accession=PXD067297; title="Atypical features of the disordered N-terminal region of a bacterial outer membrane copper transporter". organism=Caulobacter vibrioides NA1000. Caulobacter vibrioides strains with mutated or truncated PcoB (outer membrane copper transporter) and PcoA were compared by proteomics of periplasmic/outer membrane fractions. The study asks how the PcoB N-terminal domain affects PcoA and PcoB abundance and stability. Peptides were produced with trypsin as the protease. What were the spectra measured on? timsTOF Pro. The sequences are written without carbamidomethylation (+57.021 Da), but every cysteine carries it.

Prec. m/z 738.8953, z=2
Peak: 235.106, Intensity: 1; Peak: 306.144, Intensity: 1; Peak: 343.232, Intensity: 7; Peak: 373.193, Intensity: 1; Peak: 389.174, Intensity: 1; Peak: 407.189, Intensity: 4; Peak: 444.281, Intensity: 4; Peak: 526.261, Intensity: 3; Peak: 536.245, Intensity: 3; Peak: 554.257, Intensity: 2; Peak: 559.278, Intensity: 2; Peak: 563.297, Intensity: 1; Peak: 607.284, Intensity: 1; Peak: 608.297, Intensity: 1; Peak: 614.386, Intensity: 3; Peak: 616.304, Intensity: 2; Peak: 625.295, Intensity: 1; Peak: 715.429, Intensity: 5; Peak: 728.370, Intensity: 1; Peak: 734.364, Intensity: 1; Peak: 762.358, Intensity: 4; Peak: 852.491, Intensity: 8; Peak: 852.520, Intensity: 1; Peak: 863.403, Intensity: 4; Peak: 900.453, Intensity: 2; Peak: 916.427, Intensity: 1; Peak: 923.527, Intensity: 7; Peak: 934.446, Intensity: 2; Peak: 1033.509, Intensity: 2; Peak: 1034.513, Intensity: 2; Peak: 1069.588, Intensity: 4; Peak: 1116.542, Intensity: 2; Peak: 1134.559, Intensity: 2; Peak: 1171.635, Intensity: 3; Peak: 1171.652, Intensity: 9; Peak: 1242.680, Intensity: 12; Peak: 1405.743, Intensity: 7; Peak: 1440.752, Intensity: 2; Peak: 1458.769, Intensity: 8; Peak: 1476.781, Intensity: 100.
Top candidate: AYATFAHTAVTPVK
Confidence: high
Formula: C69H105N17O19
Monoisotopic mass: 1475.7773 Da
Precursor mass error: -0.8 ppm
Share of listed intensity explained: 87%
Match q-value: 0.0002
Source protein: Threonine synthase (CCNA_03510, A0A0H3CCG0)
Organism: Caulobacter vibrioides
Explained peaks:
mz,ion
235.106,b2
306.144,b3
343.232,y3
407.189,b4
444.281,y4
526.261,a5
536.245,b5-18
554.257,b5
607.284,b6-18
614.386,y6
616.304,b12^2
625.295,b6
715.429,y7
734.364,a7
762.358,b7
852.491,y8
863.403,b8
916.427,b9-18
923.527,y9
934.446,b9
1033.509,b10
1116.542,b11-18
1134.559,b11
1171.652,y11
1242.680,y12
1405.743,y13
1476.781,precursor